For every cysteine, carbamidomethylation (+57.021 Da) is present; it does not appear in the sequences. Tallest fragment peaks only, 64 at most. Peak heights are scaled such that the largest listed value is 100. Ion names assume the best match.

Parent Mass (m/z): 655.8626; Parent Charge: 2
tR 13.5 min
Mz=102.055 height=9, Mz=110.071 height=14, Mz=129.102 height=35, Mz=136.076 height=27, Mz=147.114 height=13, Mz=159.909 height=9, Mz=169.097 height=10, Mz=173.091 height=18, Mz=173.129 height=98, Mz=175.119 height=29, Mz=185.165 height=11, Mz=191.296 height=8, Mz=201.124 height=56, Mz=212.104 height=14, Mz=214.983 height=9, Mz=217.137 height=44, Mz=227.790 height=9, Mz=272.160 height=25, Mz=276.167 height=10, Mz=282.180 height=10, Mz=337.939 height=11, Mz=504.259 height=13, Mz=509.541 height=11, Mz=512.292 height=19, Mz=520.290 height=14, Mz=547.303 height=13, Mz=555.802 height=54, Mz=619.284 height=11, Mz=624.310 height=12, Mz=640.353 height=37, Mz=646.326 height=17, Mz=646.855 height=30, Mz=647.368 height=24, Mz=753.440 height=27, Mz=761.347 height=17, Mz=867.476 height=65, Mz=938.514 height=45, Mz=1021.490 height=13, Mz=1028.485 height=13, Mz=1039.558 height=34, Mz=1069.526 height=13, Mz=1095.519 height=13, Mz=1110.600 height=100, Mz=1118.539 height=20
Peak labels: 175.12 = y1 +R, 276.17 = y2 +T, 512.29 = y4 +HV, 640.35 = y5 +Q, 753.44 = y6 +I, 867.48 = y7 +N, 938.51 = y8 +A, 1039.56 = y9 +T, 520.29 = y9^2, 1110.60 = y10 +A, 555.80 = y10^2, 201.12 = b2 +TV, 272.16 = b3 +A, 173.13 = a2, 646.86 = parent-H2O^2, 173.09 = internal AT, 110.07 = immonium H
Sequences that fit:
  TVATANIQHVTR (99%)
Modifications: none; Molecular formula: C55H95N19O18; Monoisotopic mass: 1309.7102 Da; Explained intensity: 62%; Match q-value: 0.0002; Source protein: Integrase, phage family (VC_1758, Q9KR84); Measured neutral mass: 1309.711 Da; Order taken from the database: T1-V2, H9-V10

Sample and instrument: The sample was obtained from Vibrio cholerae O1 biovar El Tor str. N16961. Sample conditions: strain: N16961; material: membrane fraction; fraction: gel band 10. The sample was digested using trypsin. The measurements were made on Orbitrap Fusion Lumos.